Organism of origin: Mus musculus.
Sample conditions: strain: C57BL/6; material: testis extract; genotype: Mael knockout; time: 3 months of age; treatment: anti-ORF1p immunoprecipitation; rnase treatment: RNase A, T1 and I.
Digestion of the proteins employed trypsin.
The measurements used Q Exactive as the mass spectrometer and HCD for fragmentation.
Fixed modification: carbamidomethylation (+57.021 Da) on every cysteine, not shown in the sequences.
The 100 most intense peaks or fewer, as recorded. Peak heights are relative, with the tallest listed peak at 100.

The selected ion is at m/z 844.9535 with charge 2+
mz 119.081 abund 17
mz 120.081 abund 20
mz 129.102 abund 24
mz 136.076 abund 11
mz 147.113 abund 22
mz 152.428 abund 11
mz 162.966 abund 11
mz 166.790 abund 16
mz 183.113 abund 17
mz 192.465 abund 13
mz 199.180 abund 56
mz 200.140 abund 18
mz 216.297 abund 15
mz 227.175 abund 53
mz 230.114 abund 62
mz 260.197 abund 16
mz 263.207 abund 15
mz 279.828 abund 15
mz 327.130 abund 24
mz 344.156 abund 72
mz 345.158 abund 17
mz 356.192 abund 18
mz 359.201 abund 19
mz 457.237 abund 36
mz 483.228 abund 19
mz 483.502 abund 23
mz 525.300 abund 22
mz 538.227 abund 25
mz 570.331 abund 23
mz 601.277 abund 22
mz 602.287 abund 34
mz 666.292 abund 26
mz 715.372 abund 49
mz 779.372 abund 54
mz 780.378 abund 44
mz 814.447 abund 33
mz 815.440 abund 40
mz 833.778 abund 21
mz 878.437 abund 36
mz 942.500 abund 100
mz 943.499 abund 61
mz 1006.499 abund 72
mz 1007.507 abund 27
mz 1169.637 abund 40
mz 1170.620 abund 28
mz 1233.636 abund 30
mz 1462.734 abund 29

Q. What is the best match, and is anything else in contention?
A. ILTQNIQVIQDTM[Oxidation]R
Reliability: confident

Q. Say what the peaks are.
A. 538.227 y4 | 666.292 y5 | 779.372 y6 | 878.437 y7 | 1006.499 y8 | 1233.636 y10 | 1462.734 y12 | 227.175 b2 | 570.331 b5 | 359.201 y3-CH4SO | 602.287 y5-CH4SO | 715.372 y6-CH4SO | 814.447 y7-CH4SO | 942.500 y8-CH4SO | 199.180 a2 | 344.156 internal TQN | 356.192 internal QNI | 457.237 internal LTQN | 345.158 internal TQN M+1 | 780.378 y6 M+1 | 943.499 y8-CH4SO M+1 | 1007.507 y8 M+1